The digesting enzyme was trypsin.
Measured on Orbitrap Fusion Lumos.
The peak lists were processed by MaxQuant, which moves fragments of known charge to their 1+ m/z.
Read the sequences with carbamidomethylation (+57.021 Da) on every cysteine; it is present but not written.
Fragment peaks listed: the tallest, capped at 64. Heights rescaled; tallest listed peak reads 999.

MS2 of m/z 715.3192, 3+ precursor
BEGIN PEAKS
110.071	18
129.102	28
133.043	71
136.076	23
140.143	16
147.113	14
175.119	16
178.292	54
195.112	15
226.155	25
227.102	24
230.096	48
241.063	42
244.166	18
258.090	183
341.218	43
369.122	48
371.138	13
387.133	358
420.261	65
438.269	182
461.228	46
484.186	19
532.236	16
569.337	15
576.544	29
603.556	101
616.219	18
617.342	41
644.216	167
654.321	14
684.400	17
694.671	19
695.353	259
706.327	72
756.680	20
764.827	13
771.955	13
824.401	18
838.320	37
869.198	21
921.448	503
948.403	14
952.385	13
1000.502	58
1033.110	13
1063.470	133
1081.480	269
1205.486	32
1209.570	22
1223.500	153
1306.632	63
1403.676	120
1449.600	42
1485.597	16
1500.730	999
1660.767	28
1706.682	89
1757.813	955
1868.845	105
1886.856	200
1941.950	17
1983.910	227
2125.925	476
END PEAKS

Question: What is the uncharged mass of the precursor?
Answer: Multiplying (m/z − 1.00728) by 3 gives a neutral mass of 2142.936 Da.

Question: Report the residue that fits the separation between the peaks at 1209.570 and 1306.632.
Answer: Peak-to-peak difference 97.062; matches proline (P), residue mass 97.053.

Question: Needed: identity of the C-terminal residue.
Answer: K, lysine.

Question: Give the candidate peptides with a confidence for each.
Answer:
* CPEPCPPPKCPEPCPPPK - 99%

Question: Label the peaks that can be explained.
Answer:
129.102  y1-H2O
133.043  a1
147.113  y1
195.112  int PP
226.155  y2-H2O
227.102  int PE
230.096  a2
244.166  y2
258.090  b2
341.218  y3
369.122  b3-H2O
387.133  b3
420.261  y4-H2O
438.269  y4
461.228  y8^2
484.186  b4
532.236  b9^2
616.219  a5
644.216  b5
695.353  y6
764.827  b13-H2O^2
824.401  y7
838.320  b7
921.448  y8
1063.470  b9
1081.480  y9
1205.486  b10-H2O
1209.570  y10
1223.500  b10
1306.632  y11
1403.676  y12
1449.600  b12
1500.730  y13
1660.767  y14
1706.682  b14
1757.813  y15
1868.845  y16-H2O
1886.856  y16
1983.910  y17

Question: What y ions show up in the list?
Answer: y1, y2, y3, y4, y6, y7, y8, y9, y10, y11, y12, y13, y14, y15, y16 and y17.

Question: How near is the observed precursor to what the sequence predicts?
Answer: That is an error of -0.1 ppm, since the calculated m/z is 715.3192.